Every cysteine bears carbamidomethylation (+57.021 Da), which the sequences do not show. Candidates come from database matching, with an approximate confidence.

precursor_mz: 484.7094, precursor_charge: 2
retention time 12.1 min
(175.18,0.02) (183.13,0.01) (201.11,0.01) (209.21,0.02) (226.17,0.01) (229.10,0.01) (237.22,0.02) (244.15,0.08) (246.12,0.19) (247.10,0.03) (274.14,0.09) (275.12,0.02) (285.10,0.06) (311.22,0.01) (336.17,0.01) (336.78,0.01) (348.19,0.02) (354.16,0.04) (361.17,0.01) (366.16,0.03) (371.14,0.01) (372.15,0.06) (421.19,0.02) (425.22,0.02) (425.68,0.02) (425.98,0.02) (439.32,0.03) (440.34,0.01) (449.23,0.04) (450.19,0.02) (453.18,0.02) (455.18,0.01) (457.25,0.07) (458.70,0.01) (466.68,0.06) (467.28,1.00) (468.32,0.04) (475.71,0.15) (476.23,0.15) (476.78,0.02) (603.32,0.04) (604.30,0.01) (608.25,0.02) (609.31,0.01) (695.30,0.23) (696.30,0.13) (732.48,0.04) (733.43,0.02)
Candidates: {"CISTCAEK": 0.80}
Fragment matches:
(175.18,0.02)(none) (183.13,0.01)(none) (201.11,0.01)(none) (209.21,0.02)(none) (226.17,0.01)(none) (229.10,0.01)(none) (237.22,0.02)(none) (244.15,0.08)(none) (246.12,0.19)(a2) (247.10,0.03)(none) (274.14,0.09)(b2) (275.12,0.02)(none) (285.10,0.06)(none) (311.22,0.01)(none) (336.17,0.01)(none) (336.78,0.01)(none) (348.19,0.02)(none) (354.16,0.04)(none) (361.17,0.01)(none) (366.16,0.03)(none) (371.14,0.01)(none) (372.15,0.06)(none) (421.19,0.02)(none) (425.22,0.02)(none) (425.68,0.02)(none) (425.98,0.02)(none) (439.32,0.03)(none) (440.34,0.01)(none) (449.23,0.04)(none) (450.19,0.02)(none) (453.18,0.02)(none) (455.18,0.01)(none) (457.25,0.07)(none) (458.70,0.01)(none) (466.68,0.06)(none) (467.28,1.00)(none) (468.32,0.04)(none) (475.71,0.15)(p-H2O^2) (476.23,0.15)(none) (476.78,0.02)(none) (603.32,0.04)(none) (604.30,0.01)(none) (608.25,0.02)(y5) (609.31,0.01)(none) (695.30,0.23)(y6) (696.30,0.13)(y6 M+1) (732.48,0.04)(none) (733.43,0.02)(none)

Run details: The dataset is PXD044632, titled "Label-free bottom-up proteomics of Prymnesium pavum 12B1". Sample: Prymnesium parvum. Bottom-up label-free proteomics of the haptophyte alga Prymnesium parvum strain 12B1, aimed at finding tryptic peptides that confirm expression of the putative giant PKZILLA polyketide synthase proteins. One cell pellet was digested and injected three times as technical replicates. The sample: strain: 12B1; material: lyophilized cell pellet; extract: tryptic peptides (urea/SDS lysate). Digest: trypsin. Note that the data were acquired on Orbitrap Fusion with CID fragmentation. Fragment m/z values are accurate only to about 0.5.